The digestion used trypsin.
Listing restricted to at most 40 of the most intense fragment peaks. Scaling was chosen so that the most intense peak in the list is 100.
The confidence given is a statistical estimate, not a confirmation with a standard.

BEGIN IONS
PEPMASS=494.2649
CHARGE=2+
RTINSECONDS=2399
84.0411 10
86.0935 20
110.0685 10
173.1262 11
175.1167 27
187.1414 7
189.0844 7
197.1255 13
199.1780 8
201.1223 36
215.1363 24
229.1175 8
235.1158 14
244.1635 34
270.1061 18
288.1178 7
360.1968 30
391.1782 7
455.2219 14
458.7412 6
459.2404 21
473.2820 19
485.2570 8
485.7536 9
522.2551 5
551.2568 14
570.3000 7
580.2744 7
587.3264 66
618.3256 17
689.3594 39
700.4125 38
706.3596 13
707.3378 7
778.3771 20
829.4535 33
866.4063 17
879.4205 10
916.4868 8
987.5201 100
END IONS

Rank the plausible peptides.
ASELNLGQR (prob. 99%)

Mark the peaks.
y1: 175.1167
y3: 360.1968
y4: 473.2820
y5: 587.3264
y6: 700.4125
y7: 829.4535
y8: 916.4868
y8^2+: 458.7412
b3: 288.1178
y5-NH3: 570.3000
b3-H2O: 270.1061
p-H2O^2+: 485.2570
p-NH3^2+: 485.7536
p: 987.5201
L/I immonium: 86.0935

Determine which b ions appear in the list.
b3.

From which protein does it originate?
Large ribosomal subunit protein eL42 (rpl44e, A0A1N5VVL8), residues 30 to 38.